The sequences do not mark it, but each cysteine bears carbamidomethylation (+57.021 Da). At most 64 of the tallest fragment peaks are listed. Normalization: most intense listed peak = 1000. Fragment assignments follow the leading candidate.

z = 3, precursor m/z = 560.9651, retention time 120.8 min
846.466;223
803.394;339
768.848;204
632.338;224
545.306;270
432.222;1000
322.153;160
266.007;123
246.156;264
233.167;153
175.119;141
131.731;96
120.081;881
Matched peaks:
175.12 y1 +R
246.16 y2 +A
432.22 y4 +GE
545.31 y5 +L
632.34 y6 +S
803.39 y8 +GN
120.08 immonium F
Proposed sequence: SAFLQAFLGNSLGEAR
Certainty: very likely
Mods: none
Theoretical neutral mass: 1679.8631 Da
Mass error: +6.2 ppm
Bonds covered: 6 of 15
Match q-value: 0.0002
Order not shown by the fragments: S1-L8, G9-N10, G13-E14

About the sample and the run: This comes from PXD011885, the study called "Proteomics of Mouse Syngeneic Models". Sample: Mus musculus. Experimental condition: strain: RENCA; tumor type: renal cancer; extract: membrane-enriched fraction. Proteins were proteolysed with trypsin. Instrument used: Q Exactive. Fragmentation used: HCD.